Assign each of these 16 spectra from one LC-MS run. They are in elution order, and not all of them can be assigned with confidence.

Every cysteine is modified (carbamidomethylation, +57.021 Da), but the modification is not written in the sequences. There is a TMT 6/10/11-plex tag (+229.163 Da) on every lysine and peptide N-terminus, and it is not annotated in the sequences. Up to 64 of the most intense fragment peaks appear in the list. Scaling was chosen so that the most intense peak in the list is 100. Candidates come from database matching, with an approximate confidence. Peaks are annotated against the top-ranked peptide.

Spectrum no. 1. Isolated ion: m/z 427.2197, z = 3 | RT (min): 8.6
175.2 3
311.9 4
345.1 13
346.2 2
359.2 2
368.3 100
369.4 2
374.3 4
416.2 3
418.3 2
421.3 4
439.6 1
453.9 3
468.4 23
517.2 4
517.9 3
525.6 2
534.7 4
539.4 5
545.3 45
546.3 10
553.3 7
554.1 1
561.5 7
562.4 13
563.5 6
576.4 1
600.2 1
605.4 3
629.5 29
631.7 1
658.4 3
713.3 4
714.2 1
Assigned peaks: y1+ at 175.2; y6++ at 311.9; b1+ at 345.1; y7++ at 368.3; y4+ at 374.3; b2+ at 416.2; precursor-H2O+++ at 421.3; b6++ at 453.9; y9++ at 468.4; b8++ at 517.9; b3+ at 545.3; b3+ isotope at 546.3; b9++ at 553.3; b4+ at 658.4
Candidates, best first:
* DAEIPEGAAR + a sodium ion in place of a proton (+21.982 Da) (site open) (probable, 90%)

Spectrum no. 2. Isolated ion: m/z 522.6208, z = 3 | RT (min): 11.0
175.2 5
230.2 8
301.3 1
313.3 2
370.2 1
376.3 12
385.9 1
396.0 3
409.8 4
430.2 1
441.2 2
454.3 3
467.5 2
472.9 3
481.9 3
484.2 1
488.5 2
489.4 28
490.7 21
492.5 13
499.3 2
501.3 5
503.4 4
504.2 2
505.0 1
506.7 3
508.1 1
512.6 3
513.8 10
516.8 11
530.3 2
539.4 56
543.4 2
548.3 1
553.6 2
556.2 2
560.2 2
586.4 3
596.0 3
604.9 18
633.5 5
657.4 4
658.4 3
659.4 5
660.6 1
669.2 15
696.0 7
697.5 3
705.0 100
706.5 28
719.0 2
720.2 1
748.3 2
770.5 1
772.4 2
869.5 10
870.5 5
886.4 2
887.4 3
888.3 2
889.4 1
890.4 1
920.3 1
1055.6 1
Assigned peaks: y1+ at 376.3; y6++ at 454.3; y2+ at 489.4; precursor-H2O+++ at 516.8; b8++ at 539.4; y8++ at 553.6; b3+ at 560.2; b9++ at 596.0; y9++ at 633.5; b4+ at 659.4; b4+ isotope at 660.6
Candidates, best first:
* ACVVHGSDLK and a sodium ion in place of a proton (+21.982 Da), position not fixed by the fragments (probable, 90%)

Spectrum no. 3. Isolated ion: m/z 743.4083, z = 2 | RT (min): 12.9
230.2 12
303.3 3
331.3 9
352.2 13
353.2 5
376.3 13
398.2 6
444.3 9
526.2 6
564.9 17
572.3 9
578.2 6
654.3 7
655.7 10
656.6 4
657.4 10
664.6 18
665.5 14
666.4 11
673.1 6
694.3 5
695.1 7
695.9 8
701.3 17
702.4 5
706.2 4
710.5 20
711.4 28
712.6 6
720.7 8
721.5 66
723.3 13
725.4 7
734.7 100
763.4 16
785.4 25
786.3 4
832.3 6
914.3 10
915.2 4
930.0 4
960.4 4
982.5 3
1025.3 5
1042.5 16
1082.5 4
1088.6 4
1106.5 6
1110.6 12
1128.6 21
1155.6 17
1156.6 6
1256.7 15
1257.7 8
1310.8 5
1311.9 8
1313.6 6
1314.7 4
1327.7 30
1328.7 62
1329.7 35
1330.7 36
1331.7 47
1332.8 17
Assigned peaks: none
Candidates, best first: no reliable match

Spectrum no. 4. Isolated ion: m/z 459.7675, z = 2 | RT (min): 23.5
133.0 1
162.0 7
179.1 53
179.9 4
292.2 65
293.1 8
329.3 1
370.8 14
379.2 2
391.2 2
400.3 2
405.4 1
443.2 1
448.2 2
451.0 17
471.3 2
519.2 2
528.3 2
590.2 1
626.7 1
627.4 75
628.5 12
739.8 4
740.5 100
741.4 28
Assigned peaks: y1-NH3+ at 162.0; y1+ at 179.1; y2+ at 292.2; b1+ at 329.3; y3+ at 391.2; b2+ at 400.3; y4+ at 448.2; precursor-H2O++ at 451.0; b4+ at 528.3; b5+ at 627.4; b5+ isotope at 628.5; b6+ at 740.5; b6+ isotope at 741.4
Candidates, best first:
* VAAGVLC (confident, 99%)

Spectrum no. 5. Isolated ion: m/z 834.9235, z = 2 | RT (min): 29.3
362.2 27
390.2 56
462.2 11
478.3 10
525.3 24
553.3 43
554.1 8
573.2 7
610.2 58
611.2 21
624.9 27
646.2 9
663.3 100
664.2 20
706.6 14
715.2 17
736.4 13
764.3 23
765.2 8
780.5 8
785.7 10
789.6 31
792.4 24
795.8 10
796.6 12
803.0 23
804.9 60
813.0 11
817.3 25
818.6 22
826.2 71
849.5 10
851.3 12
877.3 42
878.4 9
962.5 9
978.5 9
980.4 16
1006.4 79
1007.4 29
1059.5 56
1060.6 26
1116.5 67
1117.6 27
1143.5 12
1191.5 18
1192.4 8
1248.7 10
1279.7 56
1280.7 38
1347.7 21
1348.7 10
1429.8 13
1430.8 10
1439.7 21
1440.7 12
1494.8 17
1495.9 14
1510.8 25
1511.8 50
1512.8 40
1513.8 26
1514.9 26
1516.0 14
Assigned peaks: a1+ at 362.2; b1+ at 390.2; y4+ at 478.3; a2+ at 525.3; b2+ at 553.3; b2+ isotope at 554.1; b3+ at 610.2; b3+ isotope at 611.2; y6+ at 663.3; y6+ isotope at 664.2; b5+ at 764.3; b5+ isotope at 765.2; y7+ at 792.4; precursor-H2O++ at 826.2; b6+ at 877.3; b6+ isotope at 878.4; y9+ at 962.5; a7+ at 978.5; b7+ at 1006.4; b7+ isotope at 1007.4; y10+ at 1059.5; y10+ isotope at 1060.6; y11+ at 1116.5; y11+ isotope at 1117.6; b9+ at 1191.5; b9+ isotope at 1192.4; b10+ at 1248.7; y12+ at 1279.7; y12+ isotope at 1280.7; b11+ at 1347.7; b11+ isotope at 1348.7; b12+ at 1494.8; b12+ isotope at 1495.9
Candidates, best first:
* CYGPGIEGQGVFR (confident, 99%)

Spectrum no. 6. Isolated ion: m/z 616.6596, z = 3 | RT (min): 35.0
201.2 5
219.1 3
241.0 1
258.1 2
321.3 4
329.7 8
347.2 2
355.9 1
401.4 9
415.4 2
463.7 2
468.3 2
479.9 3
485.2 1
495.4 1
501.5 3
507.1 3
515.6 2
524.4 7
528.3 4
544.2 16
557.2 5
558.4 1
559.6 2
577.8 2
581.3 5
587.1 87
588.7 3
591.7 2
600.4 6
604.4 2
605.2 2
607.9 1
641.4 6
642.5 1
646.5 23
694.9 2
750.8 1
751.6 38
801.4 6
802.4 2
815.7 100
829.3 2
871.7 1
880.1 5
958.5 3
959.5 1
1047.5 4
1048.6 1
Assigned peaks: y2+ at 219.1; y3+ at 347.2; b5++ at 401.4; y10++ at 524.4; b3+ at 528.3; y5+ at 557.2; y5+ isotope at 558.4; b4+ at 641.4; b4+ isotope at 642.5; b10++ at 646.5; b12++ at 751.6; b5+ at 801.4; b5+ isotope at 802.4; b13++ at 815.7; b14++ at 880.1; y10+ at 1047.5; y10+ isotope at 1048.6
Candidates, best first:
* NLALCPANHAPLQEA (confident, 99%)

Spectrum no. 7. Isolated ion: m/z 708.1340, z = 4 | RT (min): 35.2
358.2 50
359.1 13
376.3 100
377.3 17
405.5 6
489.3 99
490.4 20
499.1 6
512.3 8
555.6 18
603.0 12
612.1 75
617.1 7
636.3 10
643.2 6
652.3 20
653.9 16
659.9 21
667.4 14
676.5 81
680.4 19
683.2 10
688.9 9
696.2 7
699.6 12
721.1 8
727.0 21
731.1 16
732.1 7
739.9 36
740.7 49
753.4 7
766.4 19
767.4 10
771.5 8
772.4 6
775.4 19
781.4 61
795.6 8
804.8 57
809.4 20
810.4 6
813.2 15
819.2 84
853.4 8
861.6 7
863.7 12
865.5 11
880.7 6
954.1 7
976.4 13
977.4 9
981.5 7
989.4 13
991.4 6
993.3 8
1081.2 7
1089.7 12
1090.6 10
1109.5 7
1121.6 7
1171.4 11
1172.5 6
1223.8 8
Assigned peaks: b1+ at 358.2; b1+ isotope at 359.1; y1+ at 376.3; y1+ isotope at 377.3; y2+ at 489.3; y2+ isotope at 490.4; b3+ at 512.3; y3+ at 652.3; y12++ at 676.5; a5+ at 680.4; b12++ at 739.9; y13++ at 740.7; y5+ at 766.4; y5+ isotope at 767.4; a6+ at 781.4; y14-H2O++ at 795.6; y14++ at 804.8; b6+ at 809.4; b6+ isotope at 810.4; y6+ at 853.4; b8+ at 981.5; b18++ at 989.4; b21++ at 1089.7; b9+ at 1109.5; b22++ at 1171.4
Candidates, best first:
* QPGPVTN(deam)GQLQQPTTGAASGGYIK (probable, 90%)
* QPGPVTNGQ(deam)LQQPTTGAASGGYIK (unlikely, 5%)

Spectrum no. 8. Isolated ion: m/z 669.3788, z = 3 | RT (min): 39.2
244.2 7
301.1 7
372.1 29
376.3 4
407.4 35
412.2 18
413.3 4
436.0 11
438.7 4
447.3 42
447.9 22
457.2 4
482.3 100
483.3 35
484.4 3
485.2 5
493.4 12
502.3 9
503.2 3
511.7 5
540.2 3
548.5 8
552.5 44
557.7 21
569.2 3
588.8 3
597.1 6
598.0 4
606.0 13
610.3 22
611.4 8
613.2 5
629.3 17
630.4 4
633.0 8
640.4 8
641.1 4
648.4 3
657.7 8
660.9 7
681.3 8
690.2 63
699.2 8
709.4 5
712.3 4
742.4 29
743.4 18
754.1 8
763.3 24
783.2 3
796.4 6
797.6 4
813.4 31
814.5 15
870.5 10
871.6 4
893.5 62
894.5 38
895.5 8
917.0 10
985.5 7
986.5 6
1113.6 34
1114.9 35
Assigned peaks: b6++ at 407.4; y8++ at 447.3; b2+ at 457.2; y4+ at 482.3; y4+ isotope at 483.3; b8++ at 493.4; y9-H2O++ at 502.3; b3-H2O+ at 540.2; b9-H2O++ at 548.5; b9++ at 557.7; b10++ at 606.0; y5+ at 610.3; y5+ isotope at 611.4; b4+ at 629.3; b4+ isotope at 630.4; y12++ at 633.0; b11-H2O++ at 640.4; b12++ at 699.2; y6+ at 709.4; b5+ at 742.4; b5+ isotope at 743.4; b13-H2O++ at 754.1; b13++ at 763.3; y7+ at 796.4; b6+ at 813.4; b6+ isotope at 814.5; b7+ at 870.5; b7+ isotope at 871.6; y8+ at 893.5; y8+ isotope at 894.5; b16++ at 917.0; b8+ at 985.5; b9+ at 1113.6
Candidates, best first:
* QVTALAGDQPSVQPPLR (confident, 99%)

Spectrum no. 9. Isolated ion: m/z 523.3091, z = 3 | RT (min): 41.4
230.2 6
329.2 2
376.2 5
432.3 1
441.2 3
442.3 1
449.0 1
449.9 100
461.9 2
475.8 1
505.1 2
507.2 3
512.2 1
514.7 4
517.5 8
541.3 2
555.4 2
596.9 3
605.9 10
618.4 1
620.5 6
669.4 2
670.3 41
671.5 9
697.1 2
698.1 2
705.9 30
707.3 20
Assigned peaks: none
Candidates, best first: no peptide assigned

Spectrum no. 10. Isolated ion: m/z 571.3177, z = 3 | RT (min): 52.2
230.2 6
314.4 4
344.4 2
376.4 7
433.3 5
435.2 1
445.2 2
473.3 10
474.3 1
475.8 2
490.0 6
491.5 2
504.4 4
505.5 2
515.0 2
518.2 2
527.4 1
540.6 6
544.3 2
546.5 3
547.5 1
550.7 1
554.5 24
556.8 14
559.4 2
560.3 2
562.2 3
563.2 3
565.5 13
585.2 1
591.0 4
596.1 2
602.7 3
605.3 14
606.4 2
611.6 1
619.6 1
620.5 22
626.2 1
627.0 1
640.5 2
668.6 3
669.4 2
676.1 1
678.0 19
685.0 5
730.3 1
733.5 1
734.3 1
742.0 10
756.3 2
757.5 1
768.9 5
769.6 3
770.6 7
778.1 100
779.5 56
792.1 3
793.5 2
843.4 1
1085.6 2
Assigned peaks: none
Candidates, best first: none found

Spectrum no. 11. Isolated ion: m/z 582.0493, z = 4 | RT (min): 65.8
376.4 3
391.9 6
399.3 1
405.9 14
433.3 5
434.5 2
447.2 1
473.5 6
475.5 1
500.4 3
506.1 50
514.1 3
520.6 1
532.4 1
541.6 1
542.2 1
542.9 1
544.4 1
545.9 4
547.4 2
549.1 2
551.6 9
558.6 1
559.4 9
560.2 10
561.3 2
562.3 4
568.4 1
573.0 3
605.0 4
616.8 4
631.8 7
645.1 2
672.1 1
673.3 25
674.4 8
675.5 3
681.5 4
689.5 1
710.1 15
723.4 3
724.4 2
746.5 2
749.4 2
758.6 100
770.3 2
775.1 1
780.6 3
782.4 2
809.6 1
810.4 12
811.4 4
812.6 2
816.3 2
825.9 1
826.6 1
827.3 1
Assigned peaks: none
Candidates, best first: unassigned

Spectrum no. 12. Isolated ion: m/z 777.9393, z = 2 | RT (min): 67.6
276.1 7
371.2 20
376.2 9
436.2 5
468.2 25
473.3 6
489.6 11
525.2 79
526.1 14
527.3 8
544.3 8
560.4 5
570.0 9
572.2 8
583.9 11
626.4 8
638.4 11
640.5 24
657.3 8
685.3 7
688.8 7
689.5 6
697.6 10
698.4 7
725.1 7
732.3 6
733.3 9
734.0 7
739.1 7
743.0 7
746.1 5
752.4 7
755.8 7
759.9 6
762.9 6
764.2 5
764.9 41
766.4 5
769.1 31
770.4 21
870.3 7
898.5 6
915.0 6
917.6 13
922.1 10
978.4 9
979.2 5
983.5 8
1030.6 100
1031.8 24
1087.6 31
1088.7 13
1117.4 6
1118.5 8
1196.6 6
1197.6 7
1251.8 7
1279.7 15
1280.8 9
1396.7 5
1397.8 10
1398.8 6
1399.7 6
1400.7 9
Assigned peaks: y4+ at 371.2; y5+ at 468.2; y6+ at 525.2; y6+ isotope at 526.1; b3+ at 544.3; y7+ at 638.4; b4-NH3+ at 640.5; b4+ at 657.3; b5-H2O+ at 752.4; precursor-H2O++ at 769.1; b5+ at 770.4; y9+ at 898.5; b6+ at 917.6; b7+ at 1030.6; b7+ isotope at 1031.8; b8+ at 1087.6; b8+ isotope at 1088.7; y12+ at 1197.6
Candidates, best first:
* QEGIIFIGPPPSA (confident, 99%)

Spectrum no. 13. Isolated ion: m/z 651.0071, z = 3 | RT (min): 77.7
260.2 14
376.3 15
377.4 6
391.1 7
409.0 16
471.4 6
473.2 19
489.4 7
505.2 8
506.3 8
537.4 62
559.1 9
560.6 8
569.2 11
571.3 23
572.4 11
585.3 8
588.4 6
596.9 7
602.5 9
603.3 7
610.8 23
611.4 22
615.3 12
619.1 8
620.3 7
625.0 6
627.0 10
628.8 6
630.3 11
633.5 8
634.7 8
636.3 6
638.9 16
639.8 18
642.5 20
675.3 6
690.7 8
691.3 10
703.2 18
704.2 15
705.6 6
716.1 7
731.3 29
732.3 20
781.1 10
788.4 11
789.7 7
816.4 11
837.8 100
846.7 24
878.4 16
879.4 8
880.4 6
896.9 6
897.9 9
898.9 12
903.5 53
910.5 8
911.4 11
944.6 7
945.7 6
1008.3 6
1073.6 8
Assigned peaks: y2+ at 260.2; b7++ at 473.2; b8++ at 537.4; y5+ at 571.3; y5+ isotope at 572.4; b9++ at 610.8; a5+ at 675.3; b10++ at 691.3; b5+ at 703.2; y6+ at 731.3; a6+ at 788.4; b6+ at 816.4; b13-H2O++ at 837.8; y7+ at 878.4; y7+ isotope at 879.4; b14++ at 903.5; b7+ at 944.6; b8+ at 1073.6
Candidates, best first:
* IGSSELQEFCPTILQ (probable, 90%)

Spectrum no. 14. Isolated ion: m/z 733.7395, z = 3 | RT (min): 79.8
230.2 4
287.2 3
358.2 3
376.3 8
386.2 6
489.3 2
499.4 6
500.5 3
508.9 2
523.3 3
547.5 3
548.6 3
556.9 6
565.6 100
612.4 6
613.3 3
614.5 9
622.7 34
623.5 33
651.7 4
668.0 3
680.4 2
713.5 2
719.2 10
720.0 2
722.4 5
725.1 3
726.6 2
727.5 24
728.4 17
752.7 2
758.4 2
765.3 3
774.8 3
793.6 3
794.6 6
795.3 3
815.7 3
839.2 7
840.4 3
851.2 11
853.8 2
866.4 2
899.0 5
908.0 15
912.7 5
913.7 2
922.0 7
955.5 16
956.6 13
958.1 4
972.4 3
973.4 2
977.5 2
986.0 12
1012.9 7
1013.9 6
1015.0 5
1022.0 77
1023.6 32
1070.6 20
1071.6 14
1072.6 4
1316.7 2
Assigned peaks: none
Candidates, best first: not identified

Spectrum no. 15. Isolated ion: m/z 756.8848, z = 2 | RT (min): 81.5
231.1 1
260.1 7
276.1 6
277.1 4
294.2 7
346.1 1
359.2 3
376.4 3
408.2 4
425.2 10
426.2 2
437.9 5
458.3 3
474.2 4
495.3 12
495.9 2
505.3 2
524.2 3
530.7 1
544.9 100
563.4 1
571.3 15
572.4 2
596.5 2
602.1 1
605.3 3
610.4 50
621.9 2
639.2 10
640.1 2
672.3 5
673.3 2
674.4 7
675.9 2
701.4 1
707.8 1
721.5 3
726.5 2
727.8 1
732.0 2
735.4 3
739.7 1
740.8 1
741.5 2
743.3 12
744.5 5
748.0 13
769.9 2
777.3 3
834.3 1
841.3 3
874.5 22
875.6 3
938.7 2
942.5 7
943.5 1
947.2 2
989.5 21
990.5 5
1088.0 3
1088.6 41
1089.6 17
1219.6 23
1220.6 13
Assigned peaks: y2-H2O+ at 276.1; y2+ at 294.2; b1+ at 359.2; y3-NH3+ at 408.2; y3+ at 425.2; y3+ isotope at 426.2; b2+ at 458.3; y4+ at 524.2; b3+ at 571.3; b3+ isotope at 572.4; y5+ at 639.2; y5+ isotope at 640.1; b4+ at 672.3; b4+ isotope at 673.3; b5+ at 743.3; b5+ isotope at 744.5; precursor-H2O++ at 748.0; y7+ at 841.3; b6+ at 874.5; b6+ isotope at 875.6; y8+ at 942.5; y8+ isotope at 943.5; b7+ at 989.5; b7+ isotope at 990.5; b8+ at 1088.6; b8+ isotope at 1089.6; b9+ at 1219.6; b9+ isotope at 1220.6
Candidates, best first:
* EVITAMDVMQF (confident, 99%)

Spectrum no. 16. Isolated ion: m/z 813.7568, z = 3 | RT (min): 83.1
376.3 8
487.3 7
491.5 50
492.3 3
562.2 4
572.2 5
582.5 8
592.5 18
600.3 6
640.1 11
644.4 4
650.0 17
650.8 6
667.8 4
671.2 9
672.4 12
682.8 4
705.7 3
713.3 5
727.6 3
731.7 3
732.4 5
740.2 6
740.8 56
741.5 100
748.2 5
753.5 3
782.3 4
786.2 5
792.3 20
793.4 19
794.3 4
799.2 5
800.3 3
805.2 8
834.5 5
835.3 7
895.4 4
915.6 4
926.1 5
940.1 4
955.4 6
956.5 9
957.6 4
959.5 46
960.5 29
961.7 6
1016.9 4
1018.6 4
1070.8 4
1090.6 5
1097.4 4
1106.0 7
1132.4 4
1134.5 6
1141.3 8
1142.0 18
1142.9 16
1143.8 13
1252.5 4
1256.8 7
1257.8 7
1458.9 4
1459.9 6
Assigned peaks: y1+ at 376.3; b3+ at 487.3; y7++ at 592.5; b4+ at 600.3; y8++ at 650.0; b11++ at 672.4; b12++ at 740.8; y11-NH3++ at 805.2; y5+ at 959.5; y5+ isotope at 960.5; b10+ at 1256.8; b10+ isotope at 1257.8
Candidates, best first:
* AGEIITVLDDSDPNWWK + a sodium ion in place of a proton (+21.982 Da) (site open) (probable, 90%)

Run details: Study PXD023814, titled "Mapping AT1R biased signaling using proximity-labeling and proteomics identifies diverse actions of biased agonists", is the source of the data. The sample analysed here came from Homo sapiens. Sample conditions: material: cells (streptavidin-enriched proximity-labeled proteins); genotype: doxycycline-inducible AT1R-APEX overexpression; extract: biotin-streptavidin enrichment; method: TMT multiplexed labeling, Orbitrap. Protease used: trypsin. Fragmentation technique: CID. Expect fragment mass errors of up to 0.5 m/z.